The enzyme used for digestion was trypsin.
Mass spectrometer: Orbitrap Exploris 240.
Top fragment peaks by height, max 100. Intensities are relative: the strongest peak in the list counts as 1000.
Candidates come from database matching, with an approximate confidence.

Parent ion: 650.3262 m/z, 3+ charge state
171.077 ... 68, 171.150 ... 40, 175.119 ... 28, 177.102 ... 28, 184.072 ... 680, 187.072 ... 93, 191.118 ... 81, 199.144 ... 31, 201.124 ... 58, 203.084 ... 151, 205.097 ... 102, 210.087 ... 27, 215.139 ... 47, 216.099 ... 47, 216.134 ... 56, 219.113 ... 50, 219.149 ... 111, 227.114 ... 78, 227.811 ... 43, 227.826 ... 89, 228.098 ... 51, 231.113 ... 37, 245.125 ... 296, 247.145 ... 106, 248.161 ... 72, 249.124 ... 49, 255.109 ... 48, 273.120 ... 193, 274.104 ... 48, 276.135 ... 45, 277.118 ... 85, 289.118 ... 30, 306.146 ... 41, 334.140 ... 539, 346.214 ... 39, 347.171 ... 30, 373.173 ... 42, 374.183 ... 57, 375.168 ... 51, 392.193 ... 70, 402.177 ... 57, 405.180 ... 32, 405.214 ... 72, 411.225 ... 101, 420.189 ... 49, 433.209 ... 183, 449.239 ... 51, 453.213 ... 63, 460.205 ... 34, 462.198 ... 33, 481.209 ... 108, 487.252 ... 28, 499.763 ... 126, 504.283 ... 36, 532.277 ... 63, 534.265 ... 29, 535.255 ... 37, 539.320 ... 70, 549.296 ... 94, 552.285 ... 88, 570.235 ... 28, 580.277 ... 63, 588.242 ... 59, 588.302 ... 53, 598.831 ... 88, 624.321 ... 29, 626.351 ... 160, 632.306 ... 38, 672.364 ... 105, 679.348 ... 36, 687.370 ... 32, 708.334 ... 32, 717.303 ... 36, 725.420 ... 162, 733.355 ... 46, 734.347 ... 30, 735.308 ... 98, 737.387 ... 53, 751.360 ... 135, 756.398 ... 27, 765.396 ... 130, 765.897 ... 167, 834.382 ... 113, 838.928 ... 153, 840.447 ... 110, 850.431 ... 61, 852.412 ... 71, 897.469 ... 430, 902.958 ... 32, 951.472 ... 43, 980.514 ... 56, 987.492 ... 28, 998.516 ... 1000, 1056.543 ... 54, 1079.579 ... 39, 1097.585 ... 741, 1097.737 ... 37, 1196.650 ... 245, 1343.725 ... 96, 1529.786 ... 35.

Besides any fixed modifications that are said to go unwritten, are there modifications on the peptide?
No modification to report.

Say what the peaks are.
y2+: 248.161
y3+: 411.225
y4+: 539.320
y5+: 626.351
y6+: 725.420
y7+: 840.447
y8+: 897.469
y8++: 449.239
y9+: 998.516
y9++: 499.763
y10+: 1097.585
y10++: 549.296
y11+: 1196.650
y11++: 598.831
y12+: 1343.725
y12++: 672.364
y14+: 1529.786
y14++: 765.396
y15++: 838.928
y17++: 902.958
b4+: 273.120
b5+: 420.189
y9-H2O+: 980.514
y10-H2O+: 1079.579
y14-H2O++: 756.398
b3-H2O+: 184.072
b4-H2O+: 255.109
b5-H2O+: 402.177
b7-H2O+: 588.242
b8-H2O+: 735.308
b9-H2O+: 834.382
a4+: 245.125
a5+: 392.193
internal-VV-CO: 171.150
internal-FG-CO: 177.102
internal-GE: 187.072
internal-AF-CO: 191.118
internal-VV: 199.144
internal-VT: 201.124
internal-FG: 205.097
internal-SGA: 216.099
internal-SK: 216.134
internal-AF: 219.113
internal-FV-CO: 219.149
internal-FV: 247.145
internal-EF-CO: 249.124
internal-TGD: 274.104
internal-GAF: 276.135
internal-EF: 277.118
internal-FGE: 334.140
internal-FVV: 346.214
internal-VTGD: 373.173
internal-AFGE: 405.180
internal-GEFV: 433.209
internal-FGEF: 481.209
y14++ isotope: 765.897

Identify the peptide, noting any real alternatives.
GSGAFGEFVVTGDVSKYTK (99%)

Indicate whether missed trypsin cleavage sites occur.
Uncut after K16; total 1.

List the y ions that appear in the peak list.
y2, y3, y4, y5, y6, y7, y8, y9, y10, y11, y12, y14, y15 and y17.

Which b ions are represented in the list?
b4 and b5.

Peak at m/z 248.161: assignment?
The m/z 248.161 peak is y2+, meaning the last 2 residues (TK), charge 1+.